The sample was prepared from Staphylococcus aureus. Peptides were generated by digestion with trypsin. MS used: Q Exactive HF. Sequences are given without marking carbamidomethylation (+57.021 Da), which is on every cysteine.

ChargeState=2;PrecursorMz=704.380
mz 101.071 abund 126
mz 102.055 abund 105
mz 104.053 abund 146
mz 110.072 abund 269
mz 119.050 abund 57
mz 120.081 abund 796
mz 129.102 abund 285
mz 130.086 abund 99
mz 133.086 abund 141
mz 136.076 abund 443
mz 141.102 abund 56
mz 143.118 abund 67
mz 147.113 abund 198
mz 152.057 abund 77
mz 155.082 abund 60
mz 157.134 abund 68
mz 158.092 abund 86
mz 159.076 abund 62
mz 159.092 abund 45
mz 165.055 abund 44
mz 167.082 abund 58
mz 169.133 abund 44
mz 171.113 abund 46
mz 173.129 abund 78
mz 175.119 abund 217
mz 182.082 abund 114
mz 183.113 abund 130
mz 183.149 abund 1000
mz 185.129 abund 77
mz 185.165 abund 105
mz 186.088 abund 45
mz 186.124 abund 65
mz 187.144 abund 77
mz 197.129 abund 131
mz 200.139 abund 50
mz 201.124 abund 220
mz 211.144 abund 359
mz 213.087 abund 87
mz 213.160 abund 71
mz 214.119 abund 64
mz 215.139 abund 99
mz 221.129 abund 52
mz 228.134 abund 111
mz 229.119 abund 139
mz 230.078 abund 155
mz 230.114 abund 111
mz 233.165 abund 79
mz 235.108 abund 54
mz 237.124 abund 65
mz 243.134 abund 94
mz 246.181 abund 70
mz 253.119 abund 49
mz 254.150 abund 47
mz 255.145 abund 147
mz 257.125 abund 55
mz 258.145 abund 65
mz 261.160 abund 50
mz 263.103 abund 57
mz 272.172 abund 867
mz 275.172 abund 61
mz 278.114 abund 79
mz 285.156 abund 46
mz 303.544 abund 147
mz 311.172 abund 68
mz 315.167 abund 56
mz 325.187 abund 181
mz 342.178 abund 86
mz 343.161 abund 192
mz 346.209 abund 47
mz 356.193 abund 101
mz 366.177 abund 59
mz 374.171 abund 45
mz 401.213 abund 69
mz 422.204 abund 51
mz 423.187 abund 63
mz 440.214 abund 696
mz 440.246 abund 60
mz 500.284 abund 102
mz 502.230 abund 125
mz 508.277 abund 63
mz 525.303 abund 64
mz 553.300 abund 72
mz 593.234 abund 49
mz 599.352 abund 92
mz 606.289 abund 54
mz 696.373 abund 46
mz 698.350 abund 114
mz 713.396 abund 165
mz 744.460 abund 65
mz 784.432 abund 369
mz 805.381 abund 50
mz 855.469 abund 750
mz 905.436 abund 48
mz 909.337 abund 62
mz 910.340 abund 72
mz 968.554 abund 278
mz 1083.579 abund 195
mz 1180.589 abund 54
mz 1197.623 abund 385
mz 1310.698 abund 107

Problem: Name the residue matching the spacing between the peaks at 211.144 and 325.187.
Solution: Subtraction gives 114.043, which matches the residue mass of asparagine (N) (114.043).

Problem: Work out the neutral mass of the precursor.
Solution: 1406.745 Da; that is (m/z − 1.00728) times 2.

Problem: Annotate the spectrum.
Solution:
175.119  y1
272.172  y2
401.213  y3
500.284  y4
599.352  y5
713.396  y6
784.432  y7
855.469  y8
968.554  y9
1083.579  y10
1197.623  y11
1310.698  y12
211.144  b2
325.187  b3
440.214  b4
553.300  b5
158.092  y1-NH3
255.145  y2-NH3
696.373  y6-NH3
1180.589  y11-NH3
422.204  b4-H2O
423.187  b4-NH3
183.149  a2
525.303  a5
157.134  int IA-CO
185.129  int IA
186.088  int AN
186.124  int NV-CO
200.139  int LN-CO
201.124  int DI-CO
214.119  int NV
228.134  int LN
229.119  int DI
230.078  int ND
257.125  int AAN
285.156  int ANV
343.161  int LND
356.193  int AANV
102.055  imm. E

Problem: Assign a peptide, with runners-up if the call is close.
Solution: PLNDIAANVVEPR
Probability correct: 0.99

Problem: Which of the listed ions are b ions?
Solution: b2, b3, b4 and b5.

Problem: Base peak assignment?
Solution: Peak m/z 183.149 -> a2: the first 2 residues (PL), charge 1+, minus CO.